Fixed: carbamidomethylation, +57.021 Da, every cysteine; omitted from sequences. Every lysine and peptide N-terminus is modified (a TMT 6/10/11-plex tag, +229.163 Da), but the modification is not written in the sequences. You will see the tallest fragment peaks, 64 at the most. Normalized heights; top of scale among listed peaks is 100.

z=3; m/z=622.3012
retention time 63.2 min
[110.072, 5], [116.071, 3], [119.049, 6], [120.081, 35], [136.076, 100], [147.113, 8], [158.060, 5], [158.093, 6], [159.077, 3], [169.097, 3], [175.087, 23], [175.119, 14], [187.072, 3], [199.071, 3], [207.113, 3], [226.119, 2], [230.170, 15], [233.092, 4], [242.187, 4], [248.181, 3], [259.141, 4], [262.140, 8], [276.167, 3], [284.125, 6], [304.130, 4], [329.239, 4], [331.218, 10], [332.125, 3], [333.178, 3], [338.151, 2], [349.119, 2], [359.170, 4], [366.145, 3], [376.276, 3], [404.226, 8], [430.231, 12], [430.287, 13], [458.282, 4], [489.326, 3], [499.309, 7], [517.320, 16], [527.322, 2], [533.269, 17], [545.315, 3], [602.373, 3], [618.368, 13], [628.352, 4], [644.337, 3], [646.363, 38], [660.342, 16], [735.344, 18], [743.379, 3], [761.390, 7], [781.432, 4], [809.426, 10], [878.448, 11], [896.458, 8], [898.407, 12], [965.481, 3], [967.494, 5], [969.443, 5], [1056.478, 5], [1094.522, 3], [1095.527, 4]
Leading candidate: TVSEYSAYW[Oxidation]EQTR, very likely
PTMs: oxidation on W9; Precursor error: -1.3 ppm; Bonds covered: 12 of 12; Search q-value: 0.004; Precursor neutral mass: 1863.882 Da
Assignments: Y immonium 136.08; b4 646.36; y5 735.34; y4 533.27; b3 517.32; intact tag 230.17; y1 175.12; b2 430.29; a4 618.37; y6 898.41; b6-H2O 878.45; b5 809.43; b1 331.22; b6 896.46; y3 404.23; b3-H2O 499.31; y1-NH3 158.09; y7 969.44; y8 1056.48; b7 967.49; b4-H2O 628.35; a5 781.43; y2-NH3 259.14; y5-H2O^2 359.17; internal-W[Oxidation]E-CO 304.13; y2 276.17; internal-W[Oxidation]E 332.13; internal-YW[Oxidation] 366.15; a3 489.33; internal-SA 159.08; internal-YW[Oxidation]-CO 338.15

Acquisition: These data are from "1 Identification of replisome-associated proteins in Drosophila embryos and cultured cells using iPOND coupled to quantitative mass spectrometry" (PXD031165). The specimen is from Drosophila melanogaster. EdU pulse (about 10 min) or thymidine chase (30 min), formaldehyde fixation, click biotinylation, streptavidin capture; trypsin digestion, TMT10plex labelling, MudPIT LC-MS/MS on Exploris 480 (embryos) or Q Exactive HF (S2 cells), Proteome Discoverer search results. The sample: extract: iPOND streptavidin pull-down of EdU-labelled nascent chromatin; multiplexed conditions: EdU pulse and thymidine chase replicates. Protein digestion was performed with trypsin. Tandem mass spectra were obtained by HCD.